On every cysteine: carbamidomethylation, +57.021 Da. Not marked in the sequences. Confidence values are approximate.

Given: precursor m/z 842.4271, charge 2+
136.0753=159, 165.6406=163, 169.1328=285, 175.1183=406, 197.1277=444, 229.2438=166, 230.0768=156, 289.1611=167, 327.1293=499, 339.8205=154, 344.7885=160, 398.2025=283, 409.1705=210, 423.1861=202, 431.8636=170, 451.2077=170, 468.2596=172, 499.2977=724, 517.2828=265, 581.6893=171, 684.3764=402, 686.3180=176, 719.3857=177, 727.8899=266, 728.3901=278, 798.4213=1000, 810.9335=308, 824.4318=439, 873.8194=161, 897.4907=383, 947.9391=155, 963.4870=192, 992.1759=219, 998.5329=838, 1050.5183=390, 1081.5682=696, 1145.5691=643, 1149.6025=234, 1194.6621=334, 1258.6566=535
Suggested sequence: NDPVIM[+15.9949]TVNGQPINR
Confidence: secure, 99%
Runners-up: n/a
PTMs: oxidation on M6
Chemical formula: C70H118N22O24S
Calculated mass: 1682.8410 Da
Precursor error: -0.8 ppm
Explained intensity: 67%
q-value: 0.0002
Observed mass: 1682.840 Da
Peptide ends: one end was not made by the enzyme
Order not fixed by the main ion series: N1-D2, G10-Q11, P12-I13
Fragment ions: 169.13 [int(PV-CO)], 175.12 [y1], 197.13 [int(PV)], 230.08 [b2], 289.16 [y2], 327.13 [b3], 409.17 [b4-NH3], 499.30 [y4], 684.38 [y6], 686.32 [b6], 719.39 [y13-NH3++], 727.89 [y13++], 728.39 [y13++ iso1], 798.42 [y7], 897.49 [y8], 998.53 [y9], 1081.57 [y10-CH4SO], 1145.57 [y10], 1194.66 [y11-CH4SO], 1258.66 [y11]

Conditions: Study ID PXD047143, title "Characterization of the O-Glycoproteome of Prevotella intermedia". The sample was sourced from Prevotella intermedia ATCC 25611 = DSM 20706. Conditions of this sample: strain: ATCC 25611. Digestion of the proteins employed trypsin. Instrument for these spectra: Orbitrap Fusion Lumos.